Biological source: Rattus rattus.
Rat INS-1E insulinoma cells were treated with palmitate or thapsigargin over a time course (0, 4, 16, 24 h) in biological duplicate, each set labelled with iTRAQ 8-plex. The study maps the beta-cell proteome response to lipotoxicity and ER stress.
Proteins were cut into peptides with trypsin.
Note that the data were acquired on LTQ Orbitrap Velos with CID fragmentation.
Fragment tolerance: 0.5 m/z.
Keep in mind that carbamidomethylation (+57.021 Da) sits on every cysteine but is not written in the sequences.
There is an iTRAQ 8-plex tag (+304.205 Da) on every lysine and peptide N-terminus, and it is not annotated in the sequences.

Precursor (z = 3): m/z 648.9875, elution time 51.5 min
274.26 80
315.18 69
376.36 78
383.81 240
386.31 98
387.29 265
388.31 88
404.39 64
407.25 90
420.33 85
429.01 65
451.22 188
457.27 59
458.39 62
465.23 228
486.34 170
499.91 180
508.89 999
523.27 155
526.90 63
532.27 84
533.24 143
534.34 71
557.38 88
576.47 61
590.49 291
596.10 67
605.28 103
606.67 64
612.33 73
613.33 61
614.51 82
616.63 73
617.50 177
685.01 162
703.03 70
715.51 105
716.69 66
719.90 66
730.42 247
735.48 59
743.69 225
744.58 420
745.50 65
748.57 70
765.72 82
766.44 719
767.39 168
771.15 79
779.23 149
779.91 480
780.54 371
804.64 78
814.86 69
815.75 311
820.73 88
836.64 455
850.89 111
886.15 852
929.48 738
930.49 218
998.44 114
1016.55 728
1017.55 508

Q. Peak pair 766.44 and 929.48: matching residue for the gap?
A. The two peaks differ by 163.04; this matches tyrosine (Y), residue mass 163.06.

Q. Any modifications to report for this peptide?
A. Yes, specifically oxidation on M2.

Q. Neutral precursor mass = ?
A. Subtract 1.00728 from the m/z and multiply the result by 3: 1943.941 Da.

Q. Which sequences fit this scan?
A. AM(+15.99)NEYPDSCAVLVR (secure, 99%)

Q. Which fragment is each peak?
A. 274.26 is y2 | 376.36 is b1 | 383.81 is b4²⁺ | 387.29 is y3 | 388.31 is y3 isotope | 451.22 is y8-H2O²⁺ | 486.34 is y4 | 499.91 is y9-H2O²⁺ | 508.89 is y9²⁺ | 523.27 is b2 | 557.38 is y5 | 590.49 is y10²⁺ | 730.42 is b10²⁺ | 766.44 is b4 | 767.39 is b4 isotope | 779.91 is b11²⁺ | 836.64 is b12²⁺ | 886.15 is b13²⁺ | 929.48 is b5 | 930.49 is b5 isotope | 1016.55 is y9 | 1017.55 is y9 isotope

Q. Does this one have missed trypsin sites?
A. No, none.

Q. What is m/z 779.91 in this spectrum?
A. Peak at m/z 779.91, assigned b11²⁺: the first 11 residues (AMNEYPDSCAV), charge 2+.

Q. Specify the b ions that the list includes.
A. b1, b2, b4, b5, b10, b11, b12 and b13.

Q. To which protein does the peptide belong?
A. Methylthioribulose-1-phosphate dehydratase (Apip, D3ZUI1, Rattus norvegicus), residues 179 to 192.